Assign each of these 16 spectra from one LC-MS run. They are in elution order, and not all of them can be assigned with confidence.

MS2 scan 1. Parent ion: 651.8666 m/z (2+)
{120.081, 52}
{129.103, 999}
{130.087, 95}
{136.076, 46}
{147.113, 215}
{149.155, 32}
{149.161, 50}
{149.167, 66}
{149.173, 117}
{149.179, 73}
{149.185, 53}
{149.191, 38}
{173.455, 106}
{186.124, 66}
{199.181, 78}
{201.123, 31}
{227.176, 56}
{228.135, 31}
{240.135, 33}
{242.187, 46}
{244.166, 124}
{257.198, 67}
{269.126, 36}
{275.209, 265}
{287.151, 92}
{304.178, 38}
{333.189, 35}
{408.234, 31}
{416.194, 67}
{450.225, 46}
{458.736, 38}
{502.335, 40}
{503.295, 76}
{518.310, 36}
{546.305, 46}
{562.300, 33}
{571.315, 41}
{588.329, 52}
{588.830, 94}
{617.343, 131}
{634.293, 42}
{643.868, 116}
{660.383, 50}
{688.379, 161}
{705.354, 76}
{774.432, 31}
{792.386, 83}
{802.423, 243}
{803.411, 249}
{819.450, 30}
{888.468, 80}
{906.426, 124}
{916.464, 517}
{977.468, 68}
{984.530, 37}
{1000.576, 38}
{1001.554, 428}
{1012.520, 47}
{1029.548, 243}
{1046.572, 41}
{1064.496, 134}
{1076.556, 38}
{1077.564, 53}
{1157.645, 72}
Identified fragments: 147.113 [y1 +K], 275.209 [y2 +K], 774.432 [y6], 1076.556 [y9 +NST], 227.176 [b2 +IL], 129.103 [y1-H2O], 130.087 [y1-NH3], 257.198 [y2-H2O], 199.181 [a2]
Top candidate: ILNSTLEEQKK (weak, 55%)

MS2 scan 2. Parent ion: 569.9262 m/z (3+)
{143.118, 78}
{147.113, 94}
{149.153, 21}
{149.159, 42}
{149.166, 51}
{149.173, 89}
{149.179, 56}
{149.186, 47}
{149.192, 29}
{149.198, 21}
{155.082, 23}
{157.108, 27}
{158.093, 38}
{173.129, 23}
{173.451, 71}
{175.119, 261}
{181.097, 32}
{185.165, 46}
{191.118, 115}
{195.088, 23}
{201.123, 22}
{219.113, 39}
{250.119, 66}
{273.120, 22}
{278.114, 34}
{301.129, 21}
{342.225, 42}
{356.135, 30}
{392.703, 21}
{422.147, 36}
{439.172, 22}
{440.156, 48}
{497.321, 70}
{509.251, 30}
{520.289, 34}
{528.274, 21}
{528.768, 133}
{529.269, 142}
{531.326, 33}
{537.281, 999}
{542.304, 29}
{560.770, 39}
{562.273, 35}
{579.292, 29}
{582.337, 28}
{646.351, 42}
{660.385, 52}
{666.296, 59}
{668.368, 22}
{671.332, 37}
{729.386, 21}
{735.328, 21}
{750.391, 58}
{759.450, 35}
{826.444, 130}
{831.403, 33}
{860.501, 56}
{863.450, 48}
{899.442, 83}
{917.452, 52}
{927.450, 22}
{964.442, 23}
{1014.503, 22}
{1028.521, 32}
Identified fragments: 175.119 [y1 +R], 579.292 [y5], 301.129 [b2 +YH], 964.442 [b9], 157.108 [y1-H2O], 158.093 [y1-NH3], 562.273 [y5-NH3]
Top candidate: YHPHGDSAVYGTM(+15.99)VR at M+2 (very weak, 30%)

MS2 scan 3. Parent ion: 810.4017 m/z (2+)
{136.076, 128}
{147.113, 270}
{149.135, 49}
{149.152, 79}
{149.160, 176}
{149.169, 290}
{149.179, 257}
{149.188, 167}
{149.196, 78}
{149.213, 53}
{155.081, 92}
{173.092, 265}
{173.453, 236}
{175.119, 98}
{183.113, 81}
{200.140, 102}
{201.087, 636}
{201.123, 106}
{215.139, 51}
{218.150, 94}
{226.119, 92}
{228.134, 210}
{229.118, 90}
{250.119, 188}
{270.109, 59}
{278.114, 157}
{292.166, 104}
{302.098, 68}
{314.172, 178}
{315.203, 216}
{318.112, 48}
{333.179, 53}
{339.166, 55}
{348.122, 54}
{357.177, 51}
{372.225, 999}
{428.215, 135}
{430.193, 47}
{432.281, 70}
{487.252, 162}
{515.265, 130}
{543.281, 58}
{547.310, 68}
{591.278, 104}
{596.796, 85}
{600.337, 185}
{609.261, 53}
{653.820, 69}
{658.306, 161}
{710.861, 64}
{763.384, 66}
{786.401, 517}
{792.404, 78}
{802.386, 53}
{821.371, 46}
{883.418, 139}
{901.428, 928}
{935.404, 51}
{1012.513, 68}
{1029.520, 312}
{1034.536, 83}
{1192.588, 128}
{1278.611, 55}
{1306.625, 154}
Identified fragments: 147.113 [y1 +K], 218.150 [y2 +A], 315.203 [y3 +P], 372.225 [y4 +G], 487.252 [y5 +D], 600.337 [y6 +L], 786.401 [y8 +GE], 901.428 [y9 +N(+0.98)], 1029.520 [y10 +K], 515.265 [y10 2+], 1192.588 [y11 +Y], 596.796 [y11 2+], 1306.625 [y12 +N], 653.820 [y12 2+], 201.087 [b2 +AE], 314.172 [b3 +I], 428.215 [b4 +N], 591.278 [b5 +Y], 200.140 [y2-H2O], 201.123 [y2-NH3], 883.418 [y9-H2O], 173.092 [a2], 155.081 [internal-GP], 226.119 [internal-GPA], 228.134 [internal-IN], 229.118 [internal-LD], 250.119 [internal-NY-CO], 270.109 [internal-DGP], 278.114 [internal-NY], 292.166 [internal-YK], 302.098 [internal-N(+0.98)GE], 339.166 [internal-EIN-H2O], 357.177 [internal-EIN], 430.193 [internal-KN(+0.98)GE], 136.076 [immonium Y]
Top candidate: AEINYKN(+0.98)GELDGPAK (very strong, 99%)

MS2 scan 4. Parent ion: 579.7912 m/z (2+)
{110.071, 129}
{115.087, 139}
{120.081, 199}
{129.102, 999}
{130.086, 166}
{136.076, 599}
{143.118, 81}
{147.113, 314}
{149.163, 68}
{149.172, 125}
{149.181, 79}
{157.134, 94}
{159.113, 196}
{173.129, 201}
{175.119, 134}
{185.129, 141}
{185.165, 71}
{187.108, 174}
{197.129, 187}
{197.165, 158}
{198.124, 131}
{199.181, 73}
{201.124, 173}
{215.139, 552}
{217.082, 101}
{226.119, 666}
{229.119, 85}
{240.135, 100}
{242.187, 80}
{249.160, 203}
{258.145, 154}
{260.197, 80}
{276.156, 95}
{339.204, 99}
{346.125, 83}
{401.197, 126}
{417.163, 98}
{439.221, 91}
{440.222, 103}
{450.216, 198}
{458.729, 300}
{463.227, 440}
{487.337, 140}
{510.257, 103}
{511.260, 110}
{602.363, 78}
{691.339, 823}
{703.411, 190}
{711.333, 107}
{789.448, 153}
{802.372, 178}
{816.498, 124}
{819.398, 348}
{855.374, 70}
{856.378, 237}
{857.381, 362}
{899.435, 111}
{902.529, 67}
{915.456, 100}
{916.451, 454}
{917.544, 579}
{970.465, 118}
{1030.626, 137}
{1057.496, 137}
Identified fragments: 175.119 [y1 +R], 463.227 [y4 +SNS], 691.339 [y6 +IN(+0.98)], 819.398 [y7 +Q], 916.451 [y8 +P], 458.729 [y8 2+], 802.372 [y7-NH3], 401.197 [y7-H2O 2+], 450.216 [y8-NH3 2+], 215.139 [a2], 339.204 [internal-LPQ]
Top candidate: ELPQIN(+0.98)SNSR (very strong, 98%)

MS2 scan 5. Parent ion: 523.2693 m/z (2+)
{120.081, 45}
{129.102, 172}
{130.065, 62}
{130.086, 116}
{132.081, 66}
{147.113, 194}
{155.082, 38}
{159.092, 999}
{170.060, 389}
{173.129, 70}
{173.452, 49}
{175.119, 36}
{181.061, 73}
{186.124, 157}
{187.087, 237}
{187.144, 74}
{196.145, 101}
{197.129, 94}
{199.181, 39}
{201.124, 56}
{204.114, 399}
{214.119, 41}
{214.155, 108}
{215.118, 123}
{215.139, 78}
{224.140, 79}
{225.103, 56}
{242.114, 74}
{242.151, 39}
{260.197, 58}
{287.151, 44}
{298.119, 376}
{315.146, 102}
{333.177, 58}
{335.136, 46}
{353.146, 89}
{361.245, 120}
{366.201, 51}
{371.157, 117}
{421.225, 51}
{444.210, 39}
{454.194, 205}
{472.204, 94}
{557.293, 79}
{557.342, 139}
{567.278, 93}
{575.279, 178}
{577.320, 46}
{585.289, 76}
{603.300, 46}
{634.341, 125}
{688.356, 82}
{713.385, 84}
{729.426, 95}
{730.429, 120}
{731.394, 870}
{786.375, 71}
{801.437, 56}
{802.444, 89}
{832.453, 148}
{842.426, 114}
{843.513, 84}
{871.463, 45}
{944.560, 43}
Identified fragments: 147.113 [y1 +K], 260.197 [y2 +L], 361.245 [y3 +T], 577.320 [y5 +SE], 634.341 [y6 +G], 731.394 [y7 +P], 366.201 [y7 2+], 315.146 [b2 +WQ], 129.102 [y1-H2O], 130.086 [y1-NH3], 713.385 [y7-H2O], 842.426 [y8-NH3], 421.225 [y8-H2O 2+], 298.119 [b2-NH3], 287.151 [a2], 155.082 [internal-PG], 187.144 [internal-TL-CO], 197.129 [internal-TL-H2O], 215.139 [internal-TL], 242.114 [internal-PGS], 371.157 [internal-PGSE], 472.204 [internal-PGSET], 585.289 [internal-PGSETL], 159.092 [immonium W]
Top candidate: WQPGSETLK (very strong, 99%)

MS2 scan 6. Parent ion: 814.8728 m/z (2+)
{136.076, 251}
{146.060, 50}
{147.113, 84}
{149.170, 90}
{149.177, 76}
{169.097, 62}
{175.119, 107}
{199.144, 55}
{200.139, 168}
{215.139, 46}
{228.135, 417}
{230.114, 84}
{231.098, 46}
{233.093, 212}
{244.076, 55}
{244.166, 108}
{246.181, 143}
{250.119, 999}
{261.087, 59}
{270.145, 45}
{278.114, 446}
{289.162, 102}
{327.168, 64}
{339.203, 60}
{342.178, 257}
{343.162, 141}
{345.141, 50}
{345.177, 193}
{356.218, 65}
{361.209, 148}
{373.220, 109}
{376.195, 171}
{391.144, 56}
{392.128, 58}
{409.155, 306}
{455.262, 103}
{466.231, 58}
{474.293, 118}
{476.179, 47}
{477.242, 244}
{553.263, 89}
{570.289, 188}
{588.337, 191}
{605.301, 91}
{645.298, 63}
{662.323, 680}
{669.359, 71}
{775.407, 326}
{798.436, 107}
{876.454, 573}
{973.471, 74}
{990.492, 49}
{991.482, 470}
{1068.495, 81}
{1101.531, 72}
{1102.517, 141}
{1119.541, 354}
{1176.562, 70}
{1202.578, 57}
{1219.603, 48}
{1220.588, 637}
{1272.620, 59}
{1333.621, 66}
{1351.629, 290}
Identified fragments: 175.119 [y1 +R], 289.162 [y3 +GG], 376.195 [y4 +S], 477.242 [y5 +T], 605.301 [y6 +Q], 662.323 [y7 +G], 775.407 [y8 +L], 876.454 [y9 +T], 991.482 [y10 +N(+0.98)], 1119.541 [y11 +Q], 1220.588 [y12 +T], 1351.629 [y13 +M], 278.114 [b2 +NY], 409.155 [b3 +M], 645.298 [y7-NH3], 973.471 [y10-H2O], 1101.531 [y11-H2O], 1102.517 [y11-NH3], 1202.578 [y12-H2O], 1333.621 [y13-H2O], 261.087 [b2-NH3], 391.144 [b3-H2O], 392.128 [b3-NH3], 250.119 [a2], 215.139 [internal-TL], 230.114 [internal-TQ], 345.141 [internal-TQN(+0.98)], 476.179 [internal-MTQN(+0.98)], 136.076 [immonium Y]
Top candidate: NYMTQN(+0.98)TLGQTSGGR (very strong, 99%)

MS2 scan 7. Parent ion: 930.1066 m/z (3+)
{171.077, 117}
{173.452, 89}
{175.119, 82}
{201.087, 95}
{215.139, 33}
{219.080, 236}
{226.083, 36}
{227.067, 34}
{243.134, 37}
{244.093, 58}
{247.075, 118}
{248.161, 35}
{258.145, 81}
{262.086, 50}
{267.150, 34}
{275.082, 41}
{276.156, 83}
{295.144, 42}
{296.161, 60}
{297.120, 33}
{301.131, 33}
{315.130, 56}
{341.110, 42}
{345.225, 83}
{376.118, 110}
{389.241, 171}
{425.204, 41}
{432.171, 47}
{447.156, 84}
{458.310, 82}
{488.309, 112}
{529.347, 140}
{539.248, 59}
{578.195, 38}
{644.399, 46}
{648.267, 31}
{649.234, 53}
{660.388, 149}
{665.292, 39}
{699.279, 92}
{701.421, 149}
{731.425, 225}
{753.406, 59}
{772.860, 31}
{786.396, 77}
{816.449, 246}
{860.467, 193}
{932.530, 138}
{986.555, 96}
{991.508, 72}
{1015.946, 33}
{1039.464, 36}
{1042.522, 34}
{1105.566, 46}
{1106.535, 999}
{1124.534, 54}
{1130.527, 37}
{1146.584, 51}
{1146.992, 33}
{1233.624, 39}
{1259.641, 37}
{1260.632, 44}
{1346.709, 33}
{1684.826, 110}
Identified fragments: 248.161 [y2 +TK], 1105.566 [y9], 1233.624 [y10 +Q], 1346.709 [y11 +I], 227.067 [b2-H2O], 341.110 [b3-H2O]
Top candidate: EDNYNVYHMYIIQTENRN(+0.98)ELTK (very weak, 30%) or EDNYNVYHMYIIQTEN(+0.98)RNELTK (very weak, 20%)

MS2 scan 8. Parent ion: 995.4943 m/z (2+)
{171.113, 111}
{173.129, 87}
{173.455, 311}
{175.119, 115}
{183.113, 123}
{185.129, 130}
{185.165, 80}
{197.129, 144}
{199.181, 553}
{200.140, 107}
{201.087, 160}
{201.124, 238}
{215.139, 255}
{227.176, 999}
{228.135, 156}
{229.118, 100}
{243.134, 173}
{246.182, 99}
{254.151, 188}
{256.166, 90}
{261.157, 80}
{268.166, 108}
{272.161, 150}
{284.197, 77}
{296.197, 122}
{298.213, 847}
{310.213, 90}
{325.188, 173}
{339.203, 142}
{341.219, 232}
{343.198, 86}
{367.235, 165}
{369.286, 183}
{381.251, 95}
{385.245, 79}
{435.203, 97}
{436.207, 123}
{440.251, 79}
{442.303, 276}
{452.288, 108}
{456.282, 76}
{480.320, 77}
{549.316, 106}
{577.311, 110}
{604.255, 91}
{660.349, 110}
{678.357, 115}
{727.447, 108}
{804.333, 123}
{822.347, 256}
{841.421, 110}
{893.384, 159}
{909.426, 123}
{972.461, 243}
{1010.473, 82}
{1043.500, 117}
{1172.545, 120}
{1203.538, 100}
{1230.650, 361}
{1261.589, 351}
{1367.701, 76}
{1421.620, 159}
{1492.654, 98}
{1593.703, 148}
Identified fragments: 822.347 [y7], 893.384 [y8 +A], 1261.589 [y12], 1421.620 [y13 +C(+57.02)], 1492.654 [y14 +A], 1593.703 [y15 +T], 227.176 [b2 +IL], 298.213 [b3 +A], 201.087 [y2-H2O], 804.333 [y7-H2O], 480.320 [b5-H2O], 199.181 [a2], 254.151 [internal-AVT-H2O], 272.161 [internal-AVT], 284.197 [internal-LAV], 343.198 [internal-AVTA], 385.245 [internal-LAVT], 440.251 [internal-PTGIA], 577.311 [internal-PTGIAH]
Top candidate: ILAVTAC(+57.02)PTGIAHTYMAEA (strong, 90%)

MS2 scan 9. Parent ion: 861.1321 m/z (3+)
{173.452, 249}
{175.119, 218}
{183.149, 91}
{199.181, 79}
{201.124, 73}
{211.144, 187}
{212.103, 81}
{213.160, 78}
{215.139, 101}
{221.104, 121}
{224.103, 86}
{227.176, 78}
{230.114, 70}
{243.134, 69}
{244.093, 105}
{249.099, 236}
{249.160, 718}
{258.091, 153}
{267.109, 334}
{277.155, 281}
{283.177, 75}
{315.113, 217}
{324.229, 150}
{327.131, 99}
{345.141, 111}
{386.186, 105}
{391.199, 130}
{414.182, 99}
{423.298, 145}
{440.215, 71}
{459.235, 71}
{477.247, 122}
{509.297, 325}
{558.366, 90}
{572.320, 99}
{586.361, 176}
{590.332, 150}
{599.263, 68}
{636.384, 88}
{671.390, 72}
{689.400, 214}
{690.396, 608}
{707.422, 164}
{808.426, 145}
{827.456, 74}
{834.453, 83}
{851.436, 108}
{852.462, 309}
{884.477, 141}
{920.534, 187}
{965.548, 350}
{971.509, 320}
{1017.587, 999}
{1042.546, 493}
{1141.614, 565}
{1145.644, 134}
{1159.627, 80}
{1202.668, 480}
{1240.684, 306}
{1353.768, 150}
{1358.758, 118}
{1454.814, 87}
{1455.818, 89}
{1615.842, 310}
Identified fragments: 175.119 [y1 +R], 636.384 [y5], 707.422 [y6 +A], 920.534 [y9 +GGV], 1017.587 [y10 +P], 509.297 [y10 2+], 1145.644 [y12 +GA], 1202.668 [y13 +G], 1358.758 [y15 +GV], 1615.842 [y17 +PC(+57.02)], 808.426 [y17 2+], 267.109 [b2 +EH], 477.247 [b4 +PL], 590.332 [b5 +I], 689.400 [b6 +V], 852.462 [b7 +Y], 965.548 [b8 +I], 690.396 [y6-NH3], 249.099 [b2-H2O], 459.235 [b4-H2O], 572.320 [b5-H2O], 671.390 [b6-H2O], 834.453 [b7-H2O], 183.149 [internal-PL-CO], 199.181 [internal-LI-CO], 211.144 [internal-PL], 212.103 [internal-PGG], 213.160 [internal-IV], 227.176 [internal-LI], 249.160 [internal-YI-CO], 258.091 [internal-PC(+57.02)], 277.155 [internal-YI], 315.113 [internal-PC(+57.02)G], 324.229 [internal-PLI], 391.199 [internal-GVAY], 414.182 [internal-PC(+57.02)GV], 423.298 [internal-PLIV], 586.361 [internal-PLIVY]
Top candidate: EHPLIVYIPC(+57.02)GVGGAPGGVAYGLKR at M+1 (very strong, 99%)

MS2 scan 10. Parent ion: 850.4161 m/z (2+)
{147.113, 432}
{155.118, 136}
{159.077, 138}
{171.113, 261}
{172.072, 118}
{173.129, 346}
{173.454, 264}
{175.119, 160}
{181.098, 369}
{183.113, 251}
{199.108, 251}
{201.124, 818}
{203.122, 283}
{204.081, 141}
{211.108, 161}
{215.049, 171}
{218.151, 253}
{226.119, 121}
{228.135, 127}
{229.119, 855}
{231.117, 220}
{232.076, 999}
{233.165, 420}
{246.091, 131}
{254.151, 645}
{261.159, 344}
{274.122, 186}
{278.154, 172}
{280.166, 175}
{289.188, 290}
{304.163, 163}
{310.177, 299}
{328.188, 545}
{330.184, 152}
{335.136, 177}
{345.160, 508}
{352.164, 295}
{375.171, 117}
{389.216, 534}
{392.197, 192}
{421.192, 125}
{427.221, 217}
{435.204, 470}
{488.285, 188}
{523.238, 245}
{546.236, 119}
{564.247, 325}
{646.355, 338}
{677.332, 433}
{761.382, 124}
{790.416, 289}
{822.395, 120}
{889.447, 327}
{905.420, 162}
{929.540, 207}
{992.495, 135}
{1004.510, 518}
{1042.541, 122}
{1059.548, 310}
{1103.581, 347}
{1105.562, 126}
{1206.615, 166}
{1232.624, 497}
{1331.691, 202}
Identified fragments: 147.113 [y1 +K], 261.159 [y2 +N], 389.216 [y4 +GA], 488.285 [y5 +V], 646.355 [y7 +GT], 761.382 [y8 +D], 889.447 [y10 +GA], 1059.548 [y12 +GL], 1206.615 [y13 +F], 232.076 [b2 +AC(+57.02)], 345.160 [b3 +L], 204.081 [a2], 228.135 [internal-GLG], 421.192 [internal-C(+57.02)LF]
Top candidate: AC(+57.02)LFFGLGADGTVGANK at M+2 (strong, 90%)

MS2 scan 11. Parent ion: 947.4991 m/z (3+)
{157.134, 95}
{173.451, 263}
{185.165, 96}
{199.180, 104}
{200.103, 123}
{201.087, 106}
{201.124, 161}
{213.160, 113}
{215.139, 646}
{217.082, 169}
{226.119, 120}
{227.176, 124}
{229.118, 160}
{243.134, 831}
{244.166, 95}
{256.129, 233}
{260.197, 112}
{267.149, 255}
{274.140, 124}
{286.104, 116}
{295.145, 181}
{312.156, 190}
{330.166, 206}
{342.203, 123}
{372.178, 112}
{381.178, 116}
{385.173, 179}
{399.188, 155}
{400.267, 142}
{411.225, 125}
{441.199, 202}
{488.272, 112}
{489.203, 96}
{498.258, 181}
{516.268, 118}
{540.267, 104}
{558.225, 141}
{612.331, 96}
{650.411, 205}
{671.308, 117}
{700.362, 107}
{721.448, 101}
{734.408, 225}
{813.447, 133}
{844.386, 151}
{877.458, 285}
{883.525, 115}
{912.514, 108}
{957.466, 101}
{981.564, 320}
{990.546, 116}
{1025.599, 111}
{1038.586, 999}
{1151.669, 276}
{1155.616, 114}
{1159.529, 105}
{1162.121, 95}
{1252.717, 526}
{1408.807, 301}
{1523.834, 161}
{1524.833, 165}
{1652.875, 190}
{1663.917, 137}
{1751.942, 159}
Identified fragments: 877.458 [y8], 990.546 [y9 +I], 612.331 [b11 2+]
Top candidate: TYRIPHIGGVEIGDNVEIGALTTVC(+57.02)R (very weak, 35%)

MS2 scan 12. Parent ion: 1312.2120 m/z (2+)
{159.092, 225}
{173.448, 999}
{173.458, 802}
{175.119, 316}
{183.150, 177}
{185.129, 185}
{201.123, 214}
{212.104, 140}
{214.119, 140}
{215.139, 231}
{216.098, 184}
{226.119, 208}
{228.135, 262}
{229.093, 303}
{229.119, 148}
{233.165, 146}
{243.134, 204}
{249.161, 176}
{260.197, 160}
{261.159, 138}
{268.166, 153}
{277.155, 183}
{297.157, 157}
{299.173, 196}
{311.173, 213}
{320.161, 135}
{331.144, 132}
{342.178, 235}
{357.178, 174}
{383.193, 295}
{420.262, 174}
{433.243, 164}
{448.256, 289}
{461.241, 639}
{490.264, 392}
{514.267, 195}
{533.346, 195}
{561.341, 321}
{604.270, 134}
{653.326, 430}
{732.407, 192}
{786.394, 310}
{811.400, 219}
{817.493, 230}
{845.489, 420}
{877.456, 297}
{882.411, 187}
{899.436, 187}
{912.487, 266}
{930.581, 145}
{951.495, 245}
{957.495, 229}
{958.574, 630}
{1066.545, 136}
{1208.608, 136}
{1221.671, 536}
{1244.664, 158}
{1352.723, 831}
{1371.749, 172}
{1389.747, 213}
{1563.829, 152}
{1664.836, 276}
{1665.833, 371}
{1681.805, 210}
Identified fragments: 433.243 [y4], 490.264 [y5 +G], 653.326 [y6 +Y], 951.495 [y9 +NAL], 1664.836 [y16], 448.256 [b4], 561.341 [b5 +I], 732.407 [b8 +GGG], 845.489 [b9 +I], 958.574 [b10 +L], 201.123 [y2-NH3], 268.166 [b3-NH3], 420.262 [a4], 533.346 [a5], 817.493 [a9], 930.581 [a10], 228.135 [internal-IGG], 299.173 [internal-INA], 320.161 [internal-GVY], 383.193 [internal-PGID], 1665.833 [y16 M+1]
Top candidate: KGVYIGGGILPGIDMSINALYGNTAK at M+1 (strong, 90%)

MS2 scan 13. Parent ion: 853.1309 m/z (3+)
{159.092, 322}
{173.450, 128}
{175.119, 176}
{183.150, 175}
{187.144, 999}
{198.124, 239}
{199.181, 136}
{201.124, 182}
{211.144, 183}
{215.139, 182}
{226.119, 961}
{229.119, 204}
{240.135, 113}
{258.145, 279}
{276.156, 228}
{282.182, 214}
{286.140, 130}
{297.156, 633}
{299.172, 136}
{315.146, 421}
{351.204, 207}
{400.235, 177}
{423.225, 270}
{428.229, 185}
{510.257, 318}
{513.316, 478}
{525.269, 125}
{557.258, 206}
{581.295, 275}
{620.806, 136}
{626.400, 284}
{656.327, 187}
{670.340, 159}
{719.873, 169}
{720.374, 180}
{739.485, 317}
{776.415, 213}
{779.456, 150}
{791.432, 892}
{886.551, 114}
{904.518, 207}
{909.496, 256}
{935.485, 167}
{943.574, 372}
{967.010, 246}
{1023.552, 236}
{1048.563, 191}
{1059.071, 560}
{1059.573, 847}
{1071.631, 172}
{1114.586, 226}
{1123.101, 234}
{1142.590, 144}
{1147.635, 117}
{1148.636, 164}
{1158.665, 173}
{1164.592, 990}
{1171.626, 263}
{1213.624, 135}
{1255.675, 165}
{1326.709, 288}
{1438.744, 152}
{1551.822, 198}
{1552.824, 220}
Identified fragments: 276.156 [y2 +EK], 423.225 [y3 +F], 510.257 [y4 +S], 581.295 [y5 +A], 791.432 [y7 +PL], 904.518 [y8 +L], 779.456 [y14 2+], 909.496 [y16 2+ +ME], 967.010 [y17 2+ +D], 1023.552 [y18 2+ +I], 1059.071 [y19 2+ +A], 1123.101 [y20 2+ +Q], 1171.626 [y21 2+ +P], 215.139 [b2 +TL], 258.145 [y2-H2O], 1114.586 [y20-NH3 2+], 187.144 [a2], 282.182 [internal-PLA], 286.140 [internal-GEV], 297.156 [internal-PQA], 525.269 [internal-PQAID], 1059.573 [y19 2+ M+1]
Top candidate: TLPQAIDMEIRGEVVLPLASFEK at M+1 (very strong, 99%)

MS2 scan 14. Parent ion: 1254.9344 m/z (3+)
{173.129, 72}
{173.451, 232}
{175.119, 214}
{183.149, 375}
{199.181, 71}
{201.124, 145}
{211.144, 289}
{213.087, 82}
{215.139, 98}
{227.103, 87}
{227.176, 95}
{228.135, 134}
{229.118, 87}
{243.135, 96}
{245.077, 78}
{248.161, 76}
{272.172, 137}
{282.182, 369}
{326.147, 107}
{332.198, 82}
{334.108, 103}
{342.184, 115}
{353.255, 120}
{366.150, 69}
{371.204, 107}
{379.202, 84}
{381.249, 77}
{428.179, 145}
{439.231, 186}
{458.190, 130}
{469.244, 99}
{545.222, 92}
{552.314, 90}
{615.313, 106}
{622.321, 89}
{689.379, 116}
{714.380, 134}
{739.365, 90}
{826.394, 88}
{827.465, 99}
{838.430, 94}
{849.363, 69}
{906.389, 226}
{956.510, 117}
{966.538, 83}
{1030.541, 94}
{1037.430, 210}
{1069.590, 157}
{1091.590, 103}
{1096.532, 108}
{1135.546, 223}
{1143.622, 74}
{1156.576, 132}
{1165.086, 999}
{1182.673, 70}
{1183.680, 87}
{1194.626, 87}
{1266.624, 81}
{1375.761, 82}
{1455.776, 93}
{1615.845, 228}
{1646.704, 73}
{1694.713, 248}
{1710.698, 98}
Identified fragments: 248.161 [y2 +TK], 379.202 [y3 +M], 849.363 [y6 +C(+57.02)FY], 906.389 [y7 +G], 1037.430 [y8 +M], 1694.713 [y14], 227.176 [b2 +LL], 689.379 [b6], 1030.541 [b9 +NNI], 1143.622 [b10 +I], 966.538 [b9-CH4SO], 199.181 [a2]
Top candidate: LLM(+15.99)FAPNNIISPSSGEPIAVPSQDMVMGC(+57.02)FYMTK at M+1 (strong, 90%)

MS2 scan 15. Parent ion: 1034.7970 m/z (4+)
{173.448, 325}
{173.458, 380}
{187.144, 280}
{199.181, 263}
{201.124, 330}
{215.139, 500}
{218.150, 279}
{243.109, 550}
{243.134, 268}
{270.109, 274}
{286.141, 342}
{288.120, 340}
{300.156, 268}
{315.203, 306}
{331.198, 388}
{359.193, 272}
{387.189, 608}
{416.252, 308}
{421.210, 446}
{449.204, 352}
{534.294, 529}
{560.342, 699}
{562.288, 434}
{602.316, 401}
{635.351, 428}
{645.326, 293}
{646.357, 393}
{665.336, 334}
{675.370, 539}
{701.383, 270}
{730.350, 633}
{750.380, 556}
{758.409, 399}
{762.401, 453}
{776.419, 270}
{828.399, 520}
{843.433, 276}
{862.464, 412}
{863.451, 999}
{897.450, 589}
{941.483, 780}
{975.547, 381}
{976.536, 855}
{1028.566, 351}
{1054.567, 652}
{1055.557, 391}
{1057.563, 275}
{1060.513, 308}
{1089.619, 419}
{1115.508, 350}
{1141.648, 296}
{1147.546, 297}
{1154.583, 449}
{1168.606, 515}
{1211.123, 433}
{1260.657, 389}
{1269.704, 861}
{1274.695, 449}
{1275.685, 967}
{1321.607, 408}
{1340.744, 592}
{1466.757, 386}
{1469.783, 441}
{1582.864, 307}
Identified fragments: 218.150 [y2 +AK], 560.342 [y6], 675.370 [y7 +N(+0.98)], 762.401 [y8 +S], 863.451 [y9 +T], 976.536 [y10 +L], 1089.619 [y11 +L], 1274.695 [y13 +NA], 421.210 [b3 +KYE], 534.294 [b4 +I], 665.336 [b5 +M], 828.399 [b6 +Y], 941.483 [b7 +I], 1054.567 [b8 +I], 1168.606 [b9 +N], 1154.583 [b19 2+], 1211.123 [b20 2+ +L], 1260.657 [b21 2+ +V], 201.124 [y2-NH3]
Top candidate: KYEIMYIINPTVLEEGREELVNQVNALLTSN(+0.98)GATIAK at M+1 (strong, 90%)

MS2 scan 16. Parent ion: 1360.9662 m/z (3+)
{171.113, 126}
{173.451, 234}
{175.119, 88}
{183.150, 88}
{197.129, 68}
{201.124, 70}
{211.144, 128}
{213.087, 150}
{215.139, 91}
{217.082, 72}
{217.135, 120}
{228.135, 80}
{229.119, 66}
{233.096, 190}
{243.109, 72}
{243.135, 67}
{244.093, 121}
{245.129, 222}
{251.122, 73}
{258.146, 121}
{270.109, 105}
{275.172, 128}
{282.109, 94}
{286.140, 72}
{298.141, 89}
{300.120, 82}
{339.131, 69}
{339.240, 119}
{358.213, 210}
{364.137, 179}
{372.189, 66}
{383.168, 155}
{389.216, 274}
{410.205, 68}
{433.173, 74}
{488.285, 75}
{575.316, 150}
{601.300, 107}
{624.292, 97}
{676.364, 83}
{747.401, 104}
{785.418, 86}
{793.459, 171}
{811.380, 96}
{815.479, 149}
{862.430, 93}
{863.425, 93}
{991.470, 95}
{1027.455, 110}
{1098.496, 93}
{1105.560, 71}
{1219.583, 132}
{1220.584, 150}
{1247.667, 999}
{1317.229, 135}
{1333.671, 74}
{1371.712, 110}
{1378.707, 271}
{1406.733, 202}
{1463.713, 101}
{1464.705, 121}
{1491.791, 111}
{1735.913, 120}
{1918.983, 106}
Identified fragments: 275.172 [y2 +QK], 389.216 [y3 +N], 488.285 [y4 +V], 575.316 [y5 +S], 676.364 [y6 +T], 747.401 [y7 +A], 862.430 [y8 +D], 991.470 [y9 +E], 1219.583 [y11 +DL], 1463.713 [y13 +MI], 233.096 [b2 +TM], 364.137 [b3 +M], 624.292 [b5 +FL], 258.146 [y2-NH3], 372.189 [y3-NH3], 270.109 [internal-GPD], 282.109 [internal-PDS-H2O], 300.120 [internal-PDS], 358.213 [internal-FLP], 383.168 [internal-PGNN], 433.173 [internal-YGPD], 863.425 [y8 M+1], 1220.584 [y11 M+1], 1464.705 [y13 M+1]
Top candidate: TMMFLPGNNPSMITDAYIYGPDSVMIDLEDATSVNQK at M+2 (moderate, 65%) or TMMFLPGN(+0.98)NPSMITDAYIYGPDSVMIDLEDATSVNQK at M+1 (very weak, 10%) or TMMFLPGNN(+0.98)PSMITDAYIYGPDSVMIDLEDATSVNQK at M+1 (very weak, 10%)

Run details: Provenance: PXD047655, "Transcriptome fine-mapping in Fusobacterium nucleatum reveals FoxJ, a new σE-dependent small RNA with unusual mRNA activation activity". Sample origin: Fusobacterium nucleatum subsp. nucleatum ATCC 23726. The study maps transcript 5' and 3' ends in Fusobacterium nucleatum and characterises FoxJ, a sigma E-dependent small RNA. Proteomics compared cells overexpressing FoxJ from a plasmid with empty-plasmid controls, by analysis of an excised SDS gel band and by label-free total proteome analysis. Experimental condition: strain: ATCC 23726; material: cells; genome: NZ_CP028109.1. Protease for the digest: trypsin. MS instrument: Orbitrap Fusion | fragmentation: HCD.